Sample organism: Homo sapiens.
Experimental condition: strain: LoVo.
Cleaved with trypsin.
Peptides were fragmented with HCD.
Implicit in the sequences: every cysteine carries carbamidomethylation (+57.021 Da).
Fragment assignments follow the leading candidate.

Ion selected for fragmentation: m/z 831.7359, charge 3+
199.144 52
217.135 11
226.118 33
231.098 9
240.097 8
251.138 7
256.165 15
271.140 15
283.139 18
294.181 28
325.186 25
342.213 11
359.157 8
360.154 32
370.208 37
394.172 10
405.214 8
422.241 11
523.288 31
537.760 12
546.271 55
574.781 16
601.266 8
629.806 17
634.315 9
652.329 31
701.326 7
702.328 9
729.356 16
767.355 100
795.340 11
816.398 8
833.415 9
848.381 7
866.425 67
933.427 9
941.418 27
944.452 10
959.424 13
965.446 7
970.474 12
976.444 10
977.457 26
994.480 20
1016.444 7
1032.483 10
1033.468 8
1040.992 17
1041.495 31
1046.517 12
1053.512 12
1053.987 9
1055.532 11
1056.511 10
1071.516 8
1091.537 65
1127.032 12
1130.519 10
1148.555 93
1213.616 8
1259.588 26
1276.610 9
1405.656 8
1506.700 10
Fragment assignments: y2 (294.181) | y3 (422.241) | y4 (523.288) | y5 (652.329) | y6 (767.355) | y7 (866.425) | y8 (994.480) | y9 (1091.537) | y9^2 (546.271) | y10 (1148.555) | y10^2 (574.781) | y11 (1276.610) | y12 (1405.656) | y13 (1506.700) | b2 (199.144) | b3 (256.165) | b4 (370.208) | b7 (729.356) | y3-NH3 (405.214) | y5-H2O (634.315) | y8-NH3 (977.457) | y9-NH3^2 (537.760) | y11-NH3 (1259.588) | y11-H2O^2 (629.806) | y18-NH3^2 (1053.987) | b10-NH3 (1071.516) | a4 (342.213) | internal PQ (226.118) | internal TE (231.098) | internal VGN (271.140) | internal QGP (283.139) | internal PQV (325.186) | internal TEQ (359.157) | internal PFD (360.154)
Top candidate: VVGNPFDSK(+43.01)TEQGPQVDETQFK
Confidence: fair
Next best: (+43.01)-VVGNPFDSKTEQGPQVDETQFK (speculative)
Source protein: Aldehyde dehydrogenase, mitochondrial (ALDH2, P05091)
Taxon: Homo sapiens